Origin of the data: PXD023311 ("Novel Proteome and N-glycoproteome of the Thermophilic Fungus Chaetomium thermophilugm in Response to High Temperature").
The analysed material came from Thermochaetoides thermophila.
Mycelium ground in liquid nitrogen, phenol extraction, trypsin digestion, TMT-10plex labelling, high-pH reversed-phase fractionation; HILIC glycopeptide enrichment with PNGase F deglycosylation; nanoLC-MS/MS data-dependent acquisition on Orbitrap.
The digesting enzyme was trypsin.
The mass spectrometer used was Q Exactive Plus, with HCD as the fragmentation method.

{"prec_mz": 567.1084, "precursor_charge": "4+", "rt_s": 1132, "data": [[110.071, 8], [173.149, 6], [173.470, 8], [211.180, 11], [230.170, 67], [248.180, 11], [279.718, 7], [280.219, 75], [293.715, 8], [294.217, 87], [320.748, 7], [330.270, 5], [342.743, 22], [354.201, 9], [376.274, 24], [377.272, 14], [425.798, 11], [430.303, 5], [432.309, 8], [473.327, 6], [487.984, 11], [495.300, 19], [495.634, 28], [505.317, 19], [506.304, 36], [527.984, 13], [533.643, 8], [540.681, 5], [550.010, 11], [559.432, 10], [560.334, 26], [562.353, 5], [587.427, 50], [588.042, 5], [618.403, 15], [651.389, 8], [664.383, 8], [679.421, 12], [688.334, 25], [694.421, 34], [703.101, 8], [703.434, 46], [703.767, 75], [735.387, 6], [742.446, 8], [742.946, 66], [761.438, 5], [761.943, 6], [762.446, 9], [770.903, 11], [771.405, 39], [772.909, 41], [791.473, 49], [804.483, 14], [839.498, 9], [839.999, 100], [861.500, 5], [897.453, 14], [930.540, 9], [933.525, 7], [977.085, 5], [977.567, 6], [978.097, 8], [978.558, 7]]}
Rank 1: (tmt)-K(tmt)PPPPK(tmt)EWIEK(tmt) (0.99)
PTMs: a TMT 6/10/11-plex tag on the N-terminus, a TMT 6/10/11-plex tag on K1, a TMT 6/10/11-plex tag on K6 and a TMT 6/10/11-plex tag on K11
Error: -1.0 ppm
Intensity explained: 50%
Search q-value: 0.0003
Protein match: Large ribosomal subunit protein uL3m (CTHT_0002530, G0RZD0)
Protein positions: 308-318
Taxon: Chaetomium thermophilum
What each peak is:
y1: 376.27
y2: 505.32
y3: 618.40
y4: 804.48
y5: 933.53
y7++: 694.42
y8++: 742.95
y8+++: 495.63
y9++: 791.47
y9+++: 527.98
y10++: 840.00
y10+++: 560.33
b1: 587.43
b1++: 294.22
b2++: 342.74
b7+++: 487.98
b8+++: 550.01
a1: 559.43
cleaved tag: 230.17